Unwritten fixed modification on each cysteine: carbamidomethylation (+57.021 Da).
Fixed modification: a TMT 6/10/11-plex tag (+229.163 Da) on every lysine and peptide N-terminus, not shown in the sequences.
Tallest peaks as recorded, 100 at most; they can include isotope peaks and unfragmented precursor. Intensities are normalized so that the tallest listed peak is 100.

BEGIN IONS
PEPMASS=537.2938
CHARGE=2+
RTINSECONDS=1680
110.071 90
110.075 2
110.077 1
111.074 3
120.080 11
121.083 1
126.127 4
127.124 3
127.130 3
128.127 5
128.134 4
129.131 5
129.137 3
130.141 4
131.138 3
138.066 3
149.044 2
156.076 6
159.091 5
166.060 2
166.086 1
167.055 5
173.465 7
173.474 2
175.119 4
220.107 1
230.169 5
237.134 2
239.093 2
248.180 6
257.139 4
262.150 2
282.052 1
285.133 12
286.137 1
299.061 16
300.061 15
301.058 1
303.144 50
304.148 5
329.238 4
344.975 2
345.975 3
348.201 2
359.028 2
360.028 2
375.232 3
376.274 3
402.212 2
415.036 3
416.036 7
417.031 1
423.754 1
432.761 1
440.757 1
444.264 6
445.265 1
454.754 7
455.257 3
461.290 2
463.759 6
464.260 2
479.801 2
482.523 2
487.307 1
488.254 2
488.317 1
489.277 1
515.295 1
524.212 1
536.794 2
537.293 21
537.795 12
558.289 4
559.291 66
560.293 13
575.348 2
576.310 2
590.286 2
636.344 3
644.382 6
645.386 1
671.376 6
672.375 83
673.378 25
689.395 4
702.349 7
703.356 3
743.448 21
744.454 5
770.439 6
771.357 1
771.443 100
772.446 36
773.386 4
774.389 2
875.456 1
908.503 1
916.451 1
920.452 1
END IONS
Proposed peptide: VDDLVHF
Match probability: 98%
Also possible: none found
Formula: C47[13C]4H77N10[15N]O14 | Calculated monoisotopic mass: 1072.5756 Da | Matched intensity: 76% | Protein's organism: Chaetomium thermophilum | Neutral mass: 1072.573 Da | Order not fixed by the main ion series: none
Fragment assignments:
* 166.086 = y1 +F
* 303.144 = y2 +H
* 402.212 = y3 +V
* 515.295 = y4 +L
* 329.238 = b1 +V
* 444.264 = b2 +D
* 559.291 = b3 +D
* 672.375 = b4 +L
* 771.443 = b5 +V
* 908.503 = b6 +H
* 454.754 = b6++
* 285.133 = y2-H2O
* 644.382 = a4
* 743.448 = a5
* 537.293 = precursor++
* 237.134 = int(VH)
* 110.071 = H immonium
* 120.080 = F immonium
* 230.169 = intact tag
* 126.127 = reporter ion
* 127.124 = reporter ion
* 127.130 = reporter ion
* 128.127 = reporter ion
* 128.134 = reporter ion
* 129.131 = reporter ion
* 129.137 = reporter ion
* 130.141 = reporter ion
* 131.138 = reporter ion
* 111.074 = H immonium isotope
* 121.083 = F immonium isotope
* 286.137 = y2-H2O isotope
* 304.148 = y2 isotope
* 445.265 = b2 isotope
* 455.257 = b6++ isotope
* 537.795 = precursor++ isotope
* 560.293 = b3 isotope
* 645.386 = a4 isotope
* 673.378 = b4 isotope
* 744.454 = a5 isotope
* 772.446 = b5 isotope

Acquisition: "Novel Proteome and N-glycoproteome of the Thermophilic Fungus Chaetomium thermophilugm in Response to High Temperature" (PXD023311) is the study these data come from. Sampled organism(s): Thermochaetoides thermophila. Conditions of this sample: strain: CGMCC 3.17990; material: mycelium; medium: CCM medium; time: 3 days growth; temperature: 30, 50 and 55 °C mixed in one TMT set; fraction: 11. The enzyme used for digestion was trypsin. How were the spectra acquired? On Q Exactive Plus, using HCD.